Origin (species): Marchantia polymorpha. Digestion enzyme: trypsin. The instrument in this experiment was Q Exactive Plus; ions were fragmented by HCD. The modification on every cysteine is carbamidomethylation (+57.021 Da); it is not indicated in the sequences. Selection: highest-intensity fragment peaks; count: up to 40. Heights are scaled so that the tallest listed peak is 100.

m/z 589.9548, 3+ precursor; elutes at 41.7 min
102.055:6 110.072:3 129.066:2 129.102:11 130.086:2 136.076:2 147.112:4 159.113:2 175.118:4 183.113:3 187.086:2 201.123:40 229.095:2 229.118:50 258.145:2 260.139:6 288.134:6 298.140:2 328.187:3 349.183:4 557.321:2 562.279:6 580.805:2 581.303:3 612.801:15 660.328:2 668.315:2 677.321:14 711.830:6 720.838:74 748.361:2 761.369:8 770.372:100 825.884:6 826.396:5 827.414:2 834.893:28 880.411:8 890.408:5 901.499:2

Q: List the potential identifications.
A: VEVSETSRPGFTESSR (confidence 0.99)

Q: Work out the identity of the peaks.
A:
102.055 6 imm E
110.072 3 n/a
129.066 2 n/a
129.102 11 n/a
130.086 2 n/a
136.076 2 n/a
147.112 4 n/a
159.113 2 n/a
175.118 4 y1+
183.113 3 n/a
187.086 2 n/a
201.123 40 a2+
229.095 2 n/a
229.118 50 b2+
258.145 2 n/a
260.139 6 n/a
288.134 6 n/a
298.140 2 n/a
328.187 3 b3+
349.183 4 y3+
557.321 2 n/a
562.279 6 y10++
580.805 2 n/a
581.303 3 n/a
612.801 15 y11++
660.328 2 n/a
668.315 2 y12-H2O++
677.321 14 y12++
711.830 6 y13-H2O++
720.838 74 y13++
748.361 2 n/a
761.369 8 y14-H2O++
770.372 100 y14++
825.884 6 y15-H2O++
826.396 5 n/a
827.414 2 n/a
834.893 28 y15++
880.411 8 y8+
890.408 5 n/a
901.499 2 n/a

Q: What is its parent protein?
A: Uncharacterized protein (AXG93_2584s1480, A0A176VGN8), residues 504 to 519.

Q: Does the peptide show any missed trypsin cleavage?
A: The peptide contains none.

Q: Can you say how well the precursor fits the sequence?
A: A theoretical m/z of 589.9551 puts the error at -0.5 ppm.

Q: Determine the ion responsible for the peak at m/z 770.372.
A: m/z 770.372: y14++, the last 14 residues (VSETSRPGFTESSR), charge 2+.